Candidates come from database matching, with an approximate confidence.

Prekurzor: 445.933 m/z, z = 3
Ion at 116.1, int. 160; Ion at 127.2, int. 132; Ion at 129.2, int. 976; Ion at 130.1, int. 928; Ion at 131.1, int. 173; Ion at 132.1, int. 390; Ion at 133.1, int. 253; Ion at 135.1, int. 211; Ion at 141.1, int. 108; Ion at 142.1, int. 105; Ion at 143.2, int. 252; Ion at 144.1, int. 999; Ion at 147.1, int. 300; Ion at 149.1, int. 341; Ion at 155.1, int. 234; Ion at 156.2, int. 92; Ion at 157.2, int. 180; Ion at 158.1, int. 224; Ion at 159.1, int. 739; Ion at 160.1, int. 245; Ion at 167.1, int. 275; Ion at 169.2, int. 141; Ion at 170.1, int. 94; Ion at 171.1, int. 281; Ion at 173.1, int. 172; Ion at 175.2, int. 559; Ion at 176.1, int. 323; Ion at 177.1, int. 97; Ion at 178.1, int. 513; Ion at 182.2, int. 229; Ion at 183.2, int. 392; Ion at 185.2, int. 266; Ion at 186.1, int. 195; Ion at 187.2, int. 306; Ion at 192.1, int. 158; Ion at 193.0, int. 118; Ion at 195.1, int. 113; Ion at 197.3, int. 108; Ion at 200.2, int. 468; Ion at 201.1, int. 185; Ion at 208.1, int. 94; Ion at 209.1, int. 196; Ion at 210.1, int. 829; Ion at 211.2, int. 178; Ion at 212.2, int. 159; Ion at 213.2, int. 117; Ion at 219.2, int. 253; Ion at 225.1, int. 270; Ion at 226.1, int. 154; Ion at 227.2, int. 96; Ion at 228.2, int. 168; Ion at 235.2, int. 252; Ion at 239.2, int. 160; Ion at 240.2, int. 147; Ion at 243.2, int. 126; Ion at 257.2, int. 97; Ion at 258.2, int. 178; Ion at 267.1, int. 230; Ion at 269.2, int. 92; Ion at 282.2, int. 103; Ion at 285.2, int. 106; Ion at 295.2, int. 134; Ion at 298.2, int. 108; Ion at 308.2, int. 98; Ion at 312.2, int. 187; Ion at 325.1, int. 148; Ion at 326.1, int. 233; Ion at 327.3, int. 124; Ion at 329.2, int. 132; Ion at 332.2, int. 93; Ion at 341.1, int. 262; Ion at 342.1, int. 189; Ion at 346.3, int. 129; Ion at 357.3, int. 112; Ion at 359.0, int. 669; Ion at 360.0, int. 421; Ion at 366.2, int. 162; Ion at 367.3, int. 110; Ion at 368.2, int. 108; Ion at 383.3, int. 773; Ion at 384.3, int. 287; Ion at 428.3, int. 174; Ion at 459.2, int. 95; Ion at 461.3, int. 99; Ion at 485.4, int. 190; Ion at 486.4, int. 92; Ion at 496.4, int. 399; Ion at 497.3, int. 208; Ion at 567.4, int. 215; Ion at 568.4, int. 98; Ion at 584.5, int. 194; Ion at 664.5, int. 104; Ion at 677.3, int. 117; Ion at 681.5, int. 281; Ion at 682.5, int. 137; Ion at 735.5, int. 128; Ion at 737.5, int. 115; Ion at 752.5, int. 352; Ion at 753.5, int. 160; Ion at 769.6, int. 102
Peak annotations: {"175.2": "y1 +R", "428.3": "y3 +RP", "485.4": "y4 +G", "584.5": "y5 +V", "681.5": "y6 +P", "171.1": "b2 +LG", "258.2": "b3 +S", "329.2": "b4 +A", "157.2": "y1-H2O", "567.4": "y5-NH3", "664.5": "y6-NH3", "143.2": "a2", "752.5": "y7 or b9", "568.4": "y5-NH3+i", "682.5": "y6+i"}
Likeliest peptide: LGSAALAAPVGRPR
Certainty: probable
Formula: C58H102N20O16
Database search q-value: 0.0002

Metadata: The sample was digested using trypsin. Method used for fragmentation: HCD. Low-resolution MS/MS; allow 0.5 m/z on fragment masses.